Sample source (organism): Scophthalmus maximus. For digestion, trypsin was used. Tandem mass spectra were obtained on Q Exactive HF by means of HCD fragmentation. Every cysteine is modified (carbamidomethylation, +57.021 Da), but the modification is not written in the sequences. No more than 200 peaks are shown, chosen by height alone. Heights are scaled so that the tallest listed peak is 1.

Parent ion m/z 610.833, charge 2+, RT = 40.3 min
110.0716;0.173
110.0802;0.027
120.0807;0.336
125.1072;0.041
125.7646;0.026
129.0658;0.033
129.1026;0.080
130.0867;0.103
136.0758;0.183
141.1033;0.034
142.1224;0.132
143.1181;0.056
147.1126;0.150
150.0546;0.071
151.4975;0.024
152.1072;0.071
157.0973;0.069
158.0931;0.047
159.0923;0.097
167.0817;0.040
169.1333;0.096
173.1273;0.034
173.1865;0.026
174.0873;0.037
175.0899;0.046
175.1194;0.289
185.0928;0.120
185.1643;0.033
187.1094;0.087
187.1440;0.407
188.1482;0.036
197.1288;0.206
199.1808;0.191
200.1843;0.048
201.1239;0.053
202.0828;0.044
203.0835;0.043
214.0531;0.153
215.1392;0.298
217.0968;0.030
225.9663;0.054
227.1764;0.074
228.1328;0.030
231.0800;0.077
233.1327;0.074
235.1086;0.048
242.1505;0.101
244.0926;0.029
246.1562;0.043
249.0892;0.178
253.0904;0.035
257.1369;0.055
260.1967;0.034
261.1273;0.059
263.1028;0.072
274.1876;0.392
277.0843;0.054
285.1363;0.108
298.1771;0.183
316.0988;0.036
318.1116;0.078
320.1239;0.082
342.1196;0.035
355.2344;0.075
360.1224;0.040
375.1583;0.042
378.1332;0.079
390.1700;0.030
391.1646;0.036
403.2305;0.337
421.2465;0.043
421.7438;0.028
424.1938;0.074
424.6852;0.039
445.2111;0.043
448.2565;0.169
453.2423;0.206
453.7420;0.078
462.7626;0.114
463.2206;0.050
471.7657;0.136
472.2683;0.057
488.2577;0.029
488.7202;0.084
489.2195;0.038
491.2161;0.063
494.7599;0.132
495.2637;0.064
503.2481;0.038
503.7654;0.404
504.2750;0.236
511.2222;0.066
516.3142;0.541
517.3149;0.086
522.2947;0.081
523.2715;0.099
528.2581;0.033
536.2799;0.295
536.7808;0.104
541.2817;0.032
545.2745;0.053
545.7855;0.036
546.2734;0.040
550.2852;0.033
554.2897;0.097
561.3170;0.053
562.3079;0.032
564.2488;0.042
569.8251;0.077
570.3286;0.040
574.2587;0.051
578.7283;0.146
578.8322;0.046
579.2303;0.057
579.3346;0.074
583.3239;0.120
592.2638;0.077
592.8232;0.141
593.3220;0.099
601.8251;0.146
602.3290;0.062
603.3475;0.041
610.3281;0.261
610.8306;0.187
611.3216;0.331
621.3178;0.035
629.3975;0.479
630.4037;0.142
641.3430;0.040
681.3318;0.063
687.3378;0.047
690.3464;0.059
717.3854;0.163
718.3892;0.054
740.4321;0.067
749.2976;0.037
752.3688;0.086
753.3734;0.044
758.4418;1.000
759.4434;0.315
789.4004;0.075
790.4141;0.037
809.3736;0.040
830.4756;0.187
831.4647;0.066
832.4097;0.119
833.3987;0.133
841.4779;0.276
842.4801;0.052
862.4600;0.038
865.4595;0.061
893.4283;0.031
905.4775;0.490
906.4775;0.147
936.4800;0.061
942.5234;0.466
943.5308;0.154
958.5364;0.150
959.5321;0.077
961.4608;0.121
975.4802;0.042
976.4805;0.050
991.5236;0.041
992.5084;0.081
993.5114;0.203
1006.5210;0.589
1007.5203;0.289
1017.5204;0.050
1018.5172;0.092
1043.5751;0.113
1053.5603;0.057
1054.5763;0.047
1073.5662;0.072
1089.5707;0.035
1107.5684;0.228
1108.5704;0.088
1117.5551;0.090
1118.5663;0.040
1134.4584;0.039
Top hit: LTTM(ox)ELLEVR (confident)
Modifications: oxidation on M4
Elemental formula: C52H93N13O18S
Neutral mass: 1219.651 Da
Residues whose order the peaks leave open: none
Fragment annotation: 175.1194 is y1, 274.1876 is y2, 403.2305 is y3, 516.3142 is y4, 629.3975 is y5, 758.4418 is y6, 905.4775 is y7, 453.2423 is y7²⁺, 1006.5210 is y8, 503.7654 is y8²⁺, 1107.5684 is y9, 554.2897 is y9²⁺, 215.1392 is b2, 463.2206 is b4, 592.2638 is b5, 158.0931 is y1-NH3, 740.4321 is y6-H2O, 841.4779 is y7-CH4SO, 942.5234 is y8-CH4SO, 471.7657 is y8-CH4SO²⁺, 494.7599 is y8-H2O²⁺, 1043.5751 is y9-CH4SO, 1089.5707 is y9-H2O, 197.1288 is b2-H2O, 298.1771 is b3-H2O, 445.2111 is b4-H2O, 574.2587 is b5-H2O, 687.3378 is b6-H2O, 187.1440 is a2, 578.8322 is prec-CH4SO²⁺, 601.8251 is prec-H2O²⁺, 610.8306 is prec²⁺, 199.1808 is internal LL-CO, 227.1764 is internal LL, 231.0800 is internal TM(ox)-H2O, 249.0892 is internal TM(ox), 277.0843 is internal M(ox)E, 360.1224 is internal TM(ox)E-H2O, 378.1332 is internal TM(ox)E, 390.1700 is internal M(ox)EL, 491.2161 is internal TM(ox)EL, 188.1482 is a2 iso1, 200.1843 is internal LL-CO iso1, 453.7420 is y7²⁺ iso1, 472.2683 is y8-CH4SO²⁺ iso1, 495.2637 is y8-H2O²⁺ iso1, 517.3149 is y4 iso1, 602.3290 is prec-H2O²⁺ iso1, 630.4037 is y5 iso1, 759.4434 is y6 iso1, 842.4801 is y7-CH4SO iso1, 906.4775 is y7 iso1, 943.5308 is y8-CH4SO iso1, 1007.5203 is y8 iso1, 1108.5704 is y9 iso1